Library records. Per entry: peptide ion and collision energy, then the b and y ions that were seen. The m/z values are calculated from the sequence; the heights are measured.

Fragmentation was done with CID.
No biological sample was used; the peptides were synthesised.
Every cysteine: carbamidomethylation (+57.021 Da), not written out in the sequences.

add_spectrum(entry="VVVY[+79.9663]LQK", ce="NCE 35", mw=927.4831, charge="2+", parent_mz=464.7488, msms=[
    (199.1441,0.250,"b2"),
    (275.1714,0.010,"y2"),
    (298.2125,0.030,"b3"),
    (365.6804,0.050,"y5 2+"),
    (388.2554,0.010,"y3"),
    (415.2146,0.030,"y6 2+"),
    (541.2422,0.010,"b4"),
    (631.2851,0.130,"y4"),
    (654.3262,0.020,"b5"),
    (730.3535,1.000,"y5"),
    (782.3848,0.050,"b6"),
    (829.4219,0.030,"y6")
])

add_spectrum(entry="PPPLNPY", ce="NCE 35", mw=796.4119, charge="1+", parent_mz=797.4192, msms=[
    (279.1339,0.070,"y2"),
    (292.1656,0.020,"b3"),
    (393.1768,0.080,"y3"),
    (405.2496,0.260,"b4"),
    (519.2925,1.000,"b5"),
    (603.3137,0.270,"y5"),
    (616.3453,0.150,"b6"),
    (700.3665,1.000,"y6")
])

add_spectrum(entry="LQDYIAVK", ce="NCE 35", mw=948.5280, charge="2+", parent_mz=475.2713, msms=[
    (147.1128,0.070,"y1"),
    (242.1499,0.290,"b2"),
    (246.1812,0.040,"y2"),
    (317.2183,0.050,"y3"),
    (354.7000,0.010,"y6 2+"),
    (357.1768,0.070,"b3"),
    (418.7292,0.120,"y7 2+"),
    (430.3024,0.080,"y4"),
    (520.2402,0.020,"b4"),
    (593.3657,0.100,"y5"),
    (633.3243,0.030,"b5"),
    (704.3614,0.030,"b6"),
    (708.3926,1.000,"y6"),
    (803.4298,0.070,"b7"),
    (836.4512,0.070,"y7")
])

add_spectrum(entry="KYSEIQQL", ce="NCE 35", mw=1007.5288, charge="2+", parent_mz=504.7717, msms=[
    (260.1605,0.460,"y2"),
    (292.1656,0.110,"b2"),
    (311.1658,0.020,"b5 2+"),
    (375.1951,0.290,"b6 2+"),
    (379.1976,0.090,"b3"),
    (388.2191,0.390,"y3"),
    (439.2243,0.830,"b7 2+"),
    (508.2402,0.040,"b4"),
    (621.3243,0.970,"b5"),
    (630.3457,0.050,"y5"),
    (717.3777,0.080,"y6"),
    (749.3828,1.000,"b6"),
    (877.4414,0.500,"b7")
])

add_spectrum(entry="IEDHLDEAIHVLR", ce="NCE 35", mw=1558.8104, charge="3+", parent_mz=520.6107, msms=[
    (175.1190,0.061,"y1"),
    (243.1339,0.091,"b2"),
    (262.6688,0.404,"y4 2+"),
    (288.2030,0.162,"y2"),
    (319.2108,0.101,"y5 2+"),
    (354.7294,0.172,"y6 2+"),
    (358.1609,0.051,"b3"),
    (362.1690,0.020,"b6 2+"),
    (387.2714,0.475,"y3"),
    (419.2507,0.323,"y7 2+"),
    (426.6903,0.040,"b7 2+"),
    (462.2089,0.040,"b8 2+"),
    (476.7642,0.455,"y8 2+"),
    (495.2198,0.081,"b4"),
    (524.3303,0.071,"y4"),
    (533.3062,0.162,"y9 2+"),
    (587.2804,0.293,"b10 2+"),
    (601.8356,0.384,"y10 2+"),
    (608.3038,0.051,"b5"),
    (637.4144,0.162,"y5"),
    (659.3491,1.000,"y11 2+"),
    (693.3566,0.030,"b12 2+"),
    (708.4515,0.051,"y6"),
    (723.3308,0.495,"b6"),
    (837.4941,0.040,"y7"),
    (852.3734,0.081,"b7"),
    (923.4105,0.283,"b8"),
    (952.5211,0.051,"y8"),
    (1036.4945,0.172,"b9"),
    (1065.6051,0.040,"y9")
])

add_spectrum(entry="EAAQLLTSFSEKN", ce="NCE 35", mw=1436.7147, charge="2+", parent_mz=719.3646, msms=[
    (261.1557,0.140,"y2"),
    (272.1241,0.040,"b3"),
    (356.1690,0.030,"y6 2+"),
    (390.1983,0.080,"y3"),
    (400.1827,0.080,"b4"),
    (406.6929,0.020,"y7 2+"),
    (463.2349,0.020,"y8 2+"),
    (477.2303,0.400,"y4"),
    (513.2667,0.200,"b5"),
    (583.8062,0.060,"y10 2+"),
    (619.3248,0.230,"y11 2+"),
    (624.2988,0.250,"y5"),
    (626.3508,0.480,"b6"),
    (653.3379,0.100,"b12 2+"),
    (654.8433,0.150,"y12 2+"),
    (711.3308,1.000,"y6"),
    (727.3985,0.090,"b7"),
    (812.3785,0.720,"y7"),
    (814.4305,0.430,"b8"),
    (925.4625,0.570,"y8"),
    (961.4989,0.100,"b9"),
    (1038.5466,0.200,"y9"),
    (1048.5310,0.040,"b10"),
    (1166.6052,0.030,"y10"),
    (1177.5735,0.080,"b11"),
    (1237.6423,0.010,"y11"),
    (1305.6685,0.010,"b12"),
    (1308.6794,0.030,"y12")
])

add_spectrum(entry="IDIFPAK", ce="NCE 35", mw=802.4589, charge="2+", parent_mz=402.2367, msms=[
    (147.1128,0.030,"y1"),
    (218.1499,0.010,"y2"),
    (229.1183,0.470,"b2"),
    (288.1812,0.030,"y5 2+"),
    (315.2027,0.130,"y3"),
    (342.2024,0.090,"b3"),
    (345.6947,0.020,"y6 2+"),
    (462.2711,0.320,"y4"),
    (489.2708,0.040,"b4"),
    (575.3552,1.000,"y5"),
    (657.3607,0.010,"b6"),
    (690.3821,0.340,"y6")
])

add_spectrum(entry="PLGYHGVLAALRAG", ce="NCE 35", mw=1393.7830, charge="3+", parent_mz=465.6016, msms=[
    (208.6344,0.021,"y4 2+"),
    (211.1441,0.125,"b2"),
    (244.1530,0.021,"y5 2+"),
    (279.6715,0.042,"y6 2+"),
    (284.6476,0.125,"b5 2+"),
    (303.1775,0.083,"y3"),
    (313.1583,0.208,"b6 2+"),
    (336.2136,0.062,"y7 2+"),
    (362.6925,1.000,"b7 2+"),
    (385.7478,0.042,"y8 2+"),
    (414.2585,0.146,"y9 2+"),
    (416.2616,0.417,"y4"),
    (419.2345,0.771,"b8 2+"),
    (431.2289,0.125,"b4"),
    (454.7531,0.292,"b9 2+"),
    (482.7880,0.083,"y10 2+"),
    (487.2987,0.521,"y5"),
    (490.2716,0.146,"b10 2+"),
    (546.8137,0.042,"b11 2+"),
    (558.3358,0.604,"y6"),
    (568.2878,0.062,"b5"),
    (592.8304,0.250,"y12 2+"),
    (624.8642,0.021,"b12 2+"),
    (625.3093,0.146,"b6"),
    (649.3724,0.375,"y13 2+"),
    (660.3828,0.062,"b13 2+"),
    (671.4199,0.479,"y7"),
    (724.3777,0.146,"b7"),
    (770.4883,0.042,"y8"),
    (827.5098,0.042,"y9"),
    (837.4617,0.042,"b8")
])